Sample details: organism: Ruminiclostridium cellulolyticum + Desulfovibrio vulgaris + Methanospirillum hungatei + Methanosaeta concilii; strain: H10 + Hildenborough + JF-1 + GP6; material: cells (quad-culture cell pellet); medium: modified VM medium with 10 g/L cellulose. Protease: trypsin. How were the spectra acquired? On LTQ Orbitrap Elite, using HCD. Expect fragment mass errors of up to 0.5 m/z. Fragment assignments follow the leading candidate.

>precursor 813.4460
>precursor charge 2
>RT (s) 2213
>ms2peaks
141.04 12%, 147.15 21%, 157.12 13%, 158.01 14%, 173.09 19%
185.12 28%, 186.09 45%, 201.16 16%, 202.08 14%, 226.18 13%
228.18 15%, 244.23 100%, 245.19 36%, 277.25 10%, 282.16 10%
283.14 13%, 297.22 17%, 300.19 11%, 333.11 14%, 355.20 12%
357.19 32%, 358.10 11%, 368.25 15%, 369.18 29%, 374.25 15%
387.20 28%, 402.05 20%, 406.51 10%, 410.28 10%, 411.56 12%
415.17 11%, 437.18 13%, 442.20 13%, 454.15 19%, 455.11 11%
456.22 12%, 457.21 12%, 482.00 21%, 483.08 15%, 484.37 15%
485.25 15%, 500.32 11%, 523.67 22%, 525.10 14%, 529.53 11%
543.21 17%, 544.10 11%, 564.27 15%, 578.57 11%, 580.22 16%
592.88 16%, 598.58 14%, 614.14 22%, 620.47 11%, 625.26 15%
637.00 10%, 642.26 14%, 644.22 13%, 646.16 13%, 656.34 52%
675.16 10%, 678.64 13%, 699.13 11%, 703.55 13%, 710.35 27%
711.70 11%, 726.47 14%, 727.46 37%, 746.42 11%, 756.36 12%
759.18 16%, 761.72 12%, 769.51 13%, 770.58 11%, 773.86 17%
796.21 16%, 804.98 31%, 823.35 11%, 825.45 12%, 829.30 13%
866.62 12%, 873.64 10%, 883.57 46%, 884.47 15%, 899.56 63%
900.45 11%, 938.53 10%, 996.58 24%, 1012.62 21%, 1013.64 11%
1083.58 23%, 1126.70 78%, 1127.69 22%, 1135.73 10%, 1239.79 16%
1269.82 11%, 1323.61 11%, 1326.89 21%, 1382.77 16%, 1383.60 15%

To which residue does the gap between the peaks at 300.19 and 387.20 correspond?
Observed 87.01, residue mass 87.03, matched to serine (S).

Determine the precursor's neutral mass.
Evaluating 2 × (m/z − 1.00728) gives 1624.877 Da.

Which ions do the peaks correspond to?
y2 244.23
y10 1126.70
y8 899.56
b2 186.09
y6 or b7 727.46
y3 357.19
b4-H2O 369.18
b4 387.20
b7-NH3 710.35
y10 13C 1127.69
y9 1012.62
y12 1326.89
y1 147.15
y11 1239.79
b13 1382.77
b13 13C 1383.60
y5 598.58
b3-NH3 283.14
y2-H2O 226.18
y11(2+) 620.47
y9 13C 1013.64
b3 300.19
b5 500.32
y3 13C 358.10
y8 13C 900.45
b3-H2O 282.16

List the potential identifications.
NANSINIGDELKIPK, almost certain, 99%

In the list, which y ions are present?
y1, y2, y3, y5, y8, y9, y10, y11 and y12.

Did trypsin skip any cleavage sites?
1, namely after K12.

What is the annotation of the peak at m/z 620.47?
The ion observed at m/z 620.47 is y11(2+). It represents the last 11 residues (INIGDELKIPK), charge 2+.